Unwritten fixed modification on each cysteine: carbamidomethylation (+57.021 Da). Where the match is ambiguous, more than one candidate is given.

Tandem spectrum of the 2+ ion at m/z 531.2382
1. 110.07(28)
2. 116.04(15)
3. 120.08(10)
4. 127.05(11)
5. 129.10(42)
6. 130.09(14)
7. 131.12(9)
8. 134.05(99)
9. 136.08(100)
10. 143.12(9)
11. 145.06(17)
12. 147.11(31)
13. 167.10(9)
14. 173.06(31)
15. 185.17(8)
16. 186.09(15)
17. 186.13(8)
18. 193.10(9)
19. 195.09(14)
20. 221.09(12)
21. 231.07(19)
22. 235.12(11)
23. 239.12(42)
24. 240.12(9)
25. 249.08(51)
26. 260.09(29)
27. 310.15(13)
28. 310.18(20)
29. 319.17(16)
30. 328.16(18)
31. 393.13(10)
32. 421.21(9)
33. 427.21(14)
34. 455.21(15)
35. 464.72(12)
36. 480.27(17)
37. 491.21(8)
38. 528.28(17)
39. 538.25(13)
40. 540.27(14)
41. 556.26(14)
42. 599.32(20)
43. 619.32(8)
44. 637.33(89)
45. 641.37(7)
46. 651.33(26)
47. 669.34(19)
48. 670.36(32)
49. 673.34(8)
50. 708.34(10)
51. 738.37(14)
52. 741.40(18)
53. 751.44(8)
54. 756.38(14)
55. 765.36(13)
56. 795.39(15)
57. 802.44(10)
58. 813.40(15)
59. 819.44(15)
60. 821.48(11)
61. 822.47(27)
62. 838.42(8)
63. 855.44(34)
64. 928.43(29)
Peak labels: y1 134.05; y2 249.08; y4 393.13; b2 221.09; b4 455.21; b5 556.26; b6 669.34; b7 756.38; b8 813.40; b9 928.43; b9++ 464.72; y1-H2O 116.04; y2-H2O 231.07; b5-H2O 538.25; b6-H2O 651.33; b7-H2O 738.37; b8-H2O 795.39; a2 193.10; a4 427.21; SG-H2O internal 127.05; SG internal 145.06; GD internal 173.06; PH internal 235.12; HT internal 239.12; SGD internal 260.09; imm H 110.07; imm Y 136.08
Hits:
1. YGPHTLSGDD	99%
Molecular formula: C45H64N12O18
Theoretical neutral mass: 1060.4462 Da
Precursor mass error: +14.8 ppm
Share of listed intensity explained: 52%
Cleavages seen: 7 of 9
Cleavage: one end was not made by the enzyme
Stretches of unproven order: Y1-G2, P3-H4

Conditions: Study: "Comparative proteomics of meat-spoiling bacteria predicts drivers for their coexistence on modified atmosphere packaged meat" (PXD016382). The proteins were cleaved with trypsin. The fragmentation method was HCD, and the measurements were made on Q Exactive HF-X.